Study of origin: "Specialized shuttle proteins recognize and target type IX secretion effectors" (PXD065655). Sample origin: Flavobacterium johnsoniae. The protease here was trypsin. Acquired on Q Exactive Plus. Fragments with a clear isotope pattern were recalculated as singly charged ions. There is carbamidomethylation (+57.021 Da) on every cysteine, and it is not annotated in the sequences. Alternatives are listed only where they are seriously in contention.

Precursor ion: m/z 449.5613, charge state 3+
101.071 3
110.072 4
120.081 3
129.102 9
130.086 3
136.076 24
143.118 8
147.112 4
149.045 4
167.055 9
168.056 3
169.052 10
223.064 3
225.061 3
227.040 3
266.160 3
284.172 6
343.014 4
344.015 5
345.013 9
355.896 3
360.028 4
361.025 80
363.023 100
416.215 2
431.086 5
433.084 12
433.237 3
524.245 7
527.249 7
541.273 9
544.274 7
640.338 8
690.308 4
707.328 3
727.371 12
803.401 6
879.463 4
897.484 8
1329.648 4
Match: KSEAQYVQEHK (near certain)
Theoretical neutral mass: 1345.6626 Da | Precursor error: -0.4 ppm | Explained intensity: 27% | Backbone bonds with an ion: 6 of 10 | Observed mass: 1345.662 Da
What each peak is:
101.071 3 immonium Q
110.072 4 immonium H
120.081 3 ?
129.102 9 y1-H2O
130.086 3 y1-NH3
136.076 24 immonium Y
143.118 8 ?
147.112 4 y1
149.045 4 ?
167.055 9 ?
168.056 3 ?
169.052 10 ?
223.064 3 ?
225.061 3 ?
227.040 3 ?
266.160 3 y2-H2O
284.172 6 y2
343.014 4 ?
344.015 5 ?
345.013 9 ?
355.896 3 ?
360.028 4 ?
361.025 80 ?
363.023 100 ?
416.215 2 b4
431.086 5 ?
433.084 12 ?
433.237 3 ?
524.245 7 y4-NH3
527.249 7 b5-NH3
541.273 9 y4
544.274 7 b5
640.338 8 y5
690.308 4 b6-NH3
707.328 3 b6
727.371 12 ?
803.401 6 y6
879.463 4 ?
897.484 8 ?
1329.648 4 ?